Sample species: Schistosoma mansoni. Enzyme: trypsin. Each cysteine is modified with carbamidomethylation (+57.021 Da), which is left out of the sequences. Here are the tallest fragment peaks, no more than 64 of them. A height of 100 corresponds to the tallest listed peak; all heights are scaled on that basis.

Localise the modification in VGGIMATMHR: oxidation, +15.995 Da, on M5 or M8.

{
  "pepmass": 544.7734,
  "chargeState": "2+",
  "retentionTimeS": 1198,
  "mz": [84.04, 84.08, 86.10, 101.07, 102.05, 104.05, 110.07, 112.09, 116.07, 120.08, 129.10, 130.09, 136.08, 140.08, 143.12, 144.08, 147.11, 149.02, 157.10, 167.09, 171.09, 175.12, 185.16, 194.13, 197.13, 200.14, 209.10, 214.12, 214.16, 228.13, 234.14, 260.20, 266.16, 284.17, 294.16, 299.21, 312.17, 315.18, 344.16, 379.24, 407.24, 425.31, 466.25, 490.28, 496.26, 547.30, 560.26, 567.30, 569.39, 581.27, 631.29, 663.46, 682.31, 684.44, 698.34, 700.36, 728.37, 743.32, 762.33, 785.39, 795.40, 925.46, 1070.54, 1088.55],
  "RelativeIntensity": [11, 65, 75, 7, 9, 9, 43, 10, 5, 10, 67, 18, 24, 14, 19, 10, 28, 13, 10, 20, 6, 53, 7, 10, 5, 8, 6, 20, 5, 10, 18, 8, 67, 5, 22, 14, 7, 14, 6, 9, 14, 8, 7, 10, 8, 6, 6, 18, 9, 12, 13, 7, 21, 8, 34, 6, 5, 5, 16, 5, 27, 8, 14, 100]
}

M8, not M5, is consistent with y4 at 560.26 and y5 at 631.29. Site = M8; peptide = VGGIMATM[Oxidation]HR.

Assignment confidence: 90%
Fragment annotation: imm(L/I) = 86.10; imm(M) = 104.05; imm(H) = 110.07; imm(R-NH3) = 112.09; a2 = 129.10; b2 = 157.10; y1 = 175.12; b3 = 214.12; internal GGI = 228.13; y2 = 312.17; y4-CH4SO = 496.26; y4 = 560.26; y5-CH4SO = 567.30; y5 = 631.29; y6-CH4SO = 698.34; y6 = 762.33; y9-CH4SO = 925.46